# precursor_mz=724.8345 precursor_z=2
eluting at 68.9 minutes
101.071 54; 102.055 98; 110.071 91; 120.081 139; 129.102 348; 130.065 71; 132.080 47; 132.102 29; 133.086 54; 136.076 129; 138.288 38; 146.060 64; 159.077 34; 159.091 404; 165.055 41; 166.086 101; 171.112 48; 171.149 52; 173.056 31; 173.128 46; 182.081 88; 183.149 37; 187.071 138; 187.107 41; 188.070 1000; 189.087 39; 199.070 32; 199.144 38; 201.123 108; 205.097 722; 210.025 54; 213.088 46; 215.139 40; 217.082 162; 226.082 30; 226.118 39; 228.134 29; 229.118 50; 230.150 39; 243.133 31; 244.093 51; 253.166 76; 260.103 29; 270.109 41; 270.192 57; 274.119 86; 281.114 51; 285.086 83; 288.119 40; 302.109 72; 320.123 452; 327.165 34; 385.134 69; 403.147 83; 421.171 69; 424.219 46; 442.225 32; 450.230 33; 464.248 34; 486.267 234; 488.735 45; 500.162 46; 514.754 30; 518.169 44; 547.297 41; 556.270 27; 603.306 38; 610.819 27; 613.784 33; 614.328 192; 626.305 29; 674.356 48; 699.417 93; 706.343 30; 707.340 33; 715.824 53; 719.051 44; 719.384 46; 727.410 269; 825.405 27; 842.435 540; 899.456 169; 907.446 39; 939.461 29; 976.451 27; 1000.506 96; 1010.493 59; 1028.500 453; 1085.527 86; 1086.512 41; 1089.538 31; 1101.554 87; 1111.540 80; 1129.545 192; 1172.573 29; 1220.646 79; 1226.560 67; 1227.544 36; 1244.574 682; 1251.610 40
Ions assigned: y1 205.097, y2 320.123, y3 421.171, b2 270.192, b4 486.267, b5 614.328, b6 727.410, b7 842.435, b8 899.456, b8^2 450.230, b9 1028.500, b9^2 514.754, b10 1129.545, b11 1244.574, b2-NH3 253.166, b7-NH3 825.405, b9-H2O 1010.493, b10-H2O 1111.540, b10-H2O^2 556.270, b11-H2O 1226.560, b11-NH3 1227.544, b11-H2O^2 613.784, a6 699.417, a9 1000.506, a10 1101.554, precursor-H2O^2 715.824, internal GE-CO 159.077, internal DG 173.056, internal GE 187.071, internal TD-CO 189.087, internal TD-H2O 199.070, internal LD-CO 201.123, internal TD 217.082, internal LD 229.118, internal DQ 244.093, internal GET-H2O 270.109, internal GET 288.119, internal DGET 403.147, imm Q 101.071, imm E 102.055, imm W 159.091
Proposed peptides:
#1 LRTDQLDGETDW, highly likely
#2 IRTDQLDGETDW, less likely
The I/L forms fit the peaks equally well.
Precursor error: -2.4 ppm
Backbone bonds with an ion: 9 of 11
Precursor neutral mass: 1447.654 Da
Order not fixed by the main ion series: L1-R2, T3-D4

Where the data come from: Sample source (organism): Homo sapiens. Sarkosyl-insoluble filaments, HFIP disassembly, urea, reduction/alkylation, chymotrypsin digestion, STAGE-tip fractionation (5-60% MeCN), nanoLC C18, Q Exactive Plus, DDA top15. Sample conditions: material: prefrontal cortex, sarkosyl-insoluble filament extract; clinical group: FTLD-TDP type C; extract: sarkosyl-insoluble, chymotrypsin digest; fraction: 1. The sample was digested using chymotrypsin. Instrument: Q Exactive Plus (fragmentation by HCD).